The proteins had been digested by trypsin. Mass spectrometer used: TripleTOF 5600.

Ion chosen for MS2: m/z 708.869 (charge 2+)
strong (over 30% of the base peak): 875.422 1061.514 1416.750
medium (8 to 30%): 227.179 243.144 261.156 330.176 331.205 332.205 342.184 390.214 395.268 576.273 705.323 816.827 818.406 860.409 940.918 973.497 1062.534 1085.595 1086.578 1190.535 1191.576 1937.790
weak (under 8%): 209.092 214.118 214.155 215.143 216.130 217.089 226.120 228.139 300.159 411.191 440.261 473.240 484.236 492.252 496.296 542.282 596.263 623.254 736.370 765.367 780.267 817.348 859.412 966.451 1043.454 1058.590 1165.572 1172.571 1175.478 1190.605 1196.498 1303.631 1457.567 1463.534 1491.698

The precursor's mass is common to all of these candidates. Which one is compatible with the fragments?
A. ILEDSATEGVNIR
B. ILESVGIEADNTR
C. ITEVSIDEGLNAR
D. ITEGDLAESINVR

The answer is B. Counting the matched b and y ions gives 4 for A, 8 for B, 3 for C and 2 for D.

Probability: 99%
Fragment ions:
227.18 b(2)
300.16 int GIE
390.21 y(3)
576.27 y(5)
705.32 y(6)
818.41 y(7)
875.42 y(8)
1061.51 y(10)
1172.57 y(11)-H2O
1303.63 y(12)